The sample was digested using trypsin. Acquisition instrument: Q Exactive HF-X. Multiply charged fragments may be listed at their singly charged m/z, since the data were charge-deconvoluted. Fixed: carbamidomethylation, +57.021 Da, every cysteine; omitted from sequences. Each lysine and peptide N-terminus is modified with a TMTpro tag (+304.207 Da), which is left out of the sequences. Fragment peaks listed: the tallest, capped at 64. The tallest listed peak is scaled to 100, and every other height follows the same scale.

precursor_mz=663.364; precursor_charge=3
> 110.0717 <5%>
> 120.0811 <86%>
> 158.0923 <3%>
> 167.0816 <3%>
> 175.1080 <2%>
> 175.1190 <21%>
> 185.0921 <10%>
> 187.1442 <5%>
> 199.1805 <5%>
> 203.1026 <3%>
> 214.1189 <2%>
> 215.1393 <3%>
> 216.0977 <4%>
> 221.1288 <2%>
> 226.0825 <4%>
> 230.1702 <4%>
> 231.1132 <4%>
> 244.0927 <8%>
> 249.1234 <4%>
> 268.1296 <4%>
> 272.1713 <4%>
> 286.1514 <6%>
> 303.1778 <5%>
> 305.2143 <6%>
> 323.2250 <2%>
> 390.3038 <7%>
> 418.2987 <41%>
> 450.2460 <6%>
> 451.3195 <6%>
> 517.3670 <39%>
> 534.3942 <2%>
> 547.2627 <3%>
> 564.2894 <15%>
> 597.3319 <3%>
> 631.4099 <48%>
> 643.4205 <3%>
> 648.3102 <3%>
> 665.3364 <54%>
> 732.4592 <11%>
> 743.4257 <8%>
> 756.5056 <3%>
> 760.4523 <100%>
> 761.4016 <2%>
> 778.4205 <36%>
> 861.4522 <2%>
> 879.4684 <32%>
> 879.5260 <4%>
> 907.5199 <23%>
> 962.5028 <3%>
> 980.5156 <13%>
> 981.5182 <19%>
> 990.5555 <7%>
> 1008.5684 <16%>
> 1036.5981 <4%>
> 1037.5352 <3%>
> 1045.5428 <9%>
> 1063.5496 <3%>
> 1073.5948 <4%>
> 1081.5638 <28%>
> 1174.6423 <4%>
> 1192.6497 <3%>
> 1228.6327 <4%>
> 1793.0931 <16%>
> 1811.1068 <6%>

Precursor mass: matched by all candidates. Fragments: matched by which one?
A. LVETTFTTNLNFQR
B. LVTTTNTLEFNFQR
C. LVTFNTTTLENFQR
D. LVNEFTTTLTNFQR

Option D.

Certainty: 99%
Interpreted peaks: {"175.1190": "y1", "303.1778": "y2", "450.2460": "y3", "564.2894": "y4", "665.3364": "y5", "778.4205": "y6", "879.4684": "y7", "980.5156": "y8", "1081.5638": "y9", "1228.6327": "y10", "418.2987": "b1", "517.3670": "b2", "631.4099": "b3", "760.4523": "b4", "907.5199": "b5", "1008.5684": "b6", "158.0923": "y1-NH3", "286.1514": "y2-NH3", "547.2627": "y4-NH3", "648.3102": "y5-NH3", "761.4016": "y6-NH3", "861.4522": "y7-H2O", "962.5028": "y8-H2O", "1063.5496": "y9-H2O", "743.4257": "b4-NH3", "990.5555": "b6-H2O", "1192.6497": "b8-H2O", "390.3038": "a1", "732.4592": "a4", "879.5260": "a5", "175.1080": "internal-TT-CO", "185.0921": "internal-TT-H2O", "187.1442": "internal-TL-CO", "203.1026": "internal-TT", "214.1189": "internal-VN", "215.1393": "internal-TL", "216.0977": "internal-TN", "221.1288": "internal-FT-CO", "226.0825": "internal-NE-H2O", "231.1132": "internal-FT-H2O", "244.0927": "internal-NE", "249.1234": "internal-FT", "120.0811": "F immonium", "305.2143": "whole tag"}